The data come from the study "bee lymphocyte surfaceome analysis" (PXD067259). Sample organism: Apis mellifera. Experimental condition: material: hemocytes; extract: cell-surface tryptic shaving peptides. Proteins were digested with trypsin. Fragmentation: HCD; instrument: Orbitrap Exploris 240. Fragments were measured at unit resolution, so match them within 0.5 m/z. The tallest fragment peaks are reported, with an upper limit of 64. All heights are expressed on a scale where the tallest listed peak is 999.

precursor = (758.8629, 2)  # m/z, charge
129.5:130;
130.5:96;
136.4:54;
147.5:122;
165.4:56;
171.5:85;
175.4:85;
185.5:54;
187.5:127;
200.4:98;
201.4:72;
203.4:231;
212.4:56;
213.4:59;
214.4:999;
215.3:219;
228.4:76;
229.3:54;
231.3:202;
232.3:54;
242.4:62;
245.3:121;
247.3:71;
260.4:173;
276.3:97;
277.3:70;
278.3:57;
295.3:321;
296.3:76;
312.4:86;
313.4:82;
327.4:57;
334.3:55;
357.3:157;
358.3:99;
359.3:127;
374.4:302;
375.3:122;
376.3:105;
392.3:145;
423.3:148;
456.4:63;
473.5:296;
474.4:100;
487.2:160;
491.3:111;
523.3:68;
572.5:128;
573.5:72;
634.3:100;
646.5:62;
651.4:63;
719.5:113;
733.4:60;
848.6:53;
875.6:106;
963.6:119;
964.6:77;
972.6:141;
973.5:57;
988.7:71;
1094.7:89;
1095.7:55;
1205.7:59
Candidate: FM[Oxidation]QMDEFVVNLK
Posterior probability: 99%
Other contenders: none close
PTMs: oxidation on M2
Molecular formula: C68H105N15O20S2
Share of listed intensity explained: 31%
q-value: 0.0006
Termini: one end was not made by the enzyme
Order not shown by the fragments: F1-M2, L11-K12
What each peak is:
129.5:130 unassigned;
130.5:96 unassigned;
136.4:54 unassigned;
147.5:122 unassigned;
165.4:56 unassigned;
171.5:85 unassigned;
175.4:85 unassigned;
185.5:54 unassigned;
187.5:127 unassigned;
200.4:98 unassigned;
201.4:72 unassigned;
203.4:231 unassigned;
212.4:56 unassigned;
213.4:59 unassigned;
214.4:999 unassigned;
215.3:219 unassigned;
228.4:76 unassigned;
229.3:54 unassigned;
231.3:202 unassigned;
232.3:54 unassigned;
242.4:62 y_2-H2O;
245.3:121 unassigned;
247.3:71 unassigned;
260.4:173 y_2;
276.3:97 unassigned;
277.3:70 unassigned;
278.3:57 unassigned;
295.3:321 b_2;
296.3:76 unassigned;
312.4:86 unassigned;
313.4:82 unassigned;
327.4:57 unassigned;
334.3:55 unassigned;
357.3:157 y_3-NH3;
358.3:99 unassigned;
359.3:127 unassigned;
374.4:302 y_3;
375.3:122 unassigned;
376.3:105 unassigned;
392.3:145 unassigned;
423.3:148 b_3;
456.4:63 y_4-NH3;
473.5:296 y_4;
474.4:100 y_4 isotope;
487.2:160 unassigned;
491.3:111 unassigned;
523.3:68 unassigned;
572.5:128 y_5;
573.5:72 unassigned;
634.3:100 unassigned;
646.5:62 unassigned;
651.4:63 b_5-H2O;
719.5:113 y_6;
733.4:60 unassigned;
848.6:53 y_7;
875.6:106 unassigned;
963.6:119 y_8;
964.6:77 y_8 isotope;
972.6:141 unassigned;
973.5:57 unassigned;
988.7:71 unassigned;
1094.7:89 y_9;
1095.7:55 y_9 isotope;
1205.7:59 y_10-NH3